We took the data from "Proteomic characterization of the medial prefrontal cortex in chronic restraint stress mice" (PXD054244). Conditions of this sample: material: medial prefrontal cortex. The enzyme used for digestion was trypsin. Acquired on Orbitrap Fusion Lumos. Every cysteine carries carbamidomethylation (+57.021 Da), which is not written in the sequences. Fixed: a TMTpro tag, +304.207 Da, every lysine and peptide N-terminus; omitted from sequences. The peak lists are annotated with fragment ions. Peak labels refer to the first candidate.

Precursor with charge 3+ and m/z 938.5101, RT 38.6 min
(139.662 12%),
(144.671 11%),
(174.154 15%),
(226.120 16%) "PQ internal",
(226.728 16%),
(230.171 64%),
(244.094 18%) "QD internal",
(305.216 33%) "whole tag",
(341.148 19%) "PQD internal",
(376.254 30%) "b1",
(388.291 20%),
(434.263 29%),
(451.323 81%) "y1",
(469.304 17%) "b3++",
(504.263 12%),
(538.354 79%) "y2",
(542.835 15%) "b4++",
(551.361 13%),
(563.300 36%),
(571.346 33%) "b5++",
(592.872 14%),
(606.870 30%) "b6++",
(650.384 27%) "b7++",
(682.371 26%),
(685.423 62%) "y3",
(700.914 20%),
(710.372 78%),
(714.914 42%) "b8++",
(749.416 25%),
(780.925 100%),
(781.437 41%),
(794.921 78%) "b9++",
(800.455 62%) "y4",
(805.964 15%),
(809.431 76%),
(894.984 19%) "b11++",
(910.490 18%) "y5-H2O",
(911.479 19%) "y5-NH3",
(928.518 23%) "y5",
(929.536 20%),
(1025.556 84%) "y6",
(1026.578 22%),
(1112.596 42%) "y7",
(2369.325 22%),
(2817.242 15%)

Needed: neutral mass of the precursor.
Mass (neutral) 2812.508 Da, computed as (m/z − 1.00728) × 3.

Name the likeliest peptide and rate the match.
- AKEFGASECISPQDFSK: 99%

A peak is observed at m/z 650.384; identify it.
m/z 650.384 is labelled b7++, which refers to the first 7 residues (AKEFGAS), charge 2+.

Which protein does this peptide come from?
Alcohol dehydrogenase class-3 (Adh5, P28474), residues 232 to 248.